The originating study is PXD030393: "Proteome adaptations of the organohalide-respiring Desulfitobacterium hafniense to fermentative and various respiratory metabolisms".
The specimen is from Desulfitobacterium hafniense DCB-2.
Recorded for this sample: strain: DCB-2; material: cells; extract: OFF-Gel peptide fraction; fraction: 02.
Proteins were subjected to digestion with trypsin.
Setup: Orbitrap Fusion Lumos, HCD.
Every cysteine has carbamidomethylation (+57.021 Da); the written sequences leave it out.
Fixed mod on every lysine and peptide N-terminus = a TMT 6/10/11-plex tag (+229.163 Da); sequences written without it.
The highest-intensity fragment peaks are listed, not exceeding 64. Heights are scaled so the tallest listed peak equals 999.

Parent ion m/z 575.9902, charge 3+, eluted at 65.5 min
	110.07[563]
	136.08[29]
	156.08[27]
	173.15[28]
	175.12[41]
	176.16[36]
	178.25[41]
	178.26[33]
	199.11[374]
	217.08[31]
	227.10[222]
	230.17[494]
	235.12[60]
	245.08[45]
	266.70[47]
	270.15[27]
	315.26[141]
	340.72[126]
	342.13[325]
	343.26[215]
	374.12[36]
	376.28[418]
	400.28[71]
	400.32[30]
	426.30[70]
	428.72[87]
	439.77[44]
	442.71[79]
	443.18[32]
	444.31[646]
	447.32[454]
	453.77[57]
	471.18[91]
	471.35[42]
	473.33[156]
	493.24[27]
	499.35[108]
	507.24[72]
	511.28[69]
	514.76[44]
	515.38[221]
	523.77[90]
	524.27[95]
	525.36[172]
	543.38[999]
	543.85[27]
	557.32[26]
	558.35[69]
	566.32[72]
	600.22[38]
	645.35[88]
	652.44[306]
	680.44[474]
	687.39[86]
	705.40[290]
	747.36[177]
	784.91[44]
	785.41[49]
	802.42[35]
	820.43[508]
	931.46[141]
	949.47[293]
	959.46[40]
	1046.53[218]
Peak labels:
* 376.28 = y1
* 447.32 = y2
* 705.40 = y4
* 820.43 = y5
* 949.47 = y6
* 1046.53 = y7
* 523.77 = y7²⁺
* 343.26 = b1
* 444.31 = b2
* 543.38 = b3
* 680.44 = b4
* 340.72 = b4²⁺
* 453.77 = b6²⁺
* 511.28 = b7²⁺
* 558.35 = y3-H2O
* 687.39 = y4-H2O
* 802.42 = y5-H2O
* 931.46 = y6-H2O
* 514.76 = y7-H2O²⁺
* 426.30 = b2-H2O
* 525.36 = b3-H2O
* 315.26 = a1
* 515.38 = a3
* 652.44 = a4
* 199.11 = internal PE-CO
* 217.08 = internal ED-CO
* 227.10 = internal PE
* 235.12 = internal HP
* 245.08 = internal ED
* 342.13 = internal PED
* 374.12 = internal EDE
* 471.18 = internal PEDE
* 600.22 = internal PEDEE
* 110.07 = imm H
* 230.17 = cleaved tag
* 524.27 = y7²⁺ iso1
Suggested sequence: ITVHPEDEEAK
Estimated probability: 0.99
Formula: C70[13C]8H126N16[15N]2O25
Theoretical neutral mass: 1724.9351 Da
Intensity explained: 84%
Bonds covered: 9 of 10
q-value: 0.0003
Species: Desulfitobacterium hafniense
Measured neutral mass: 1724.949 Da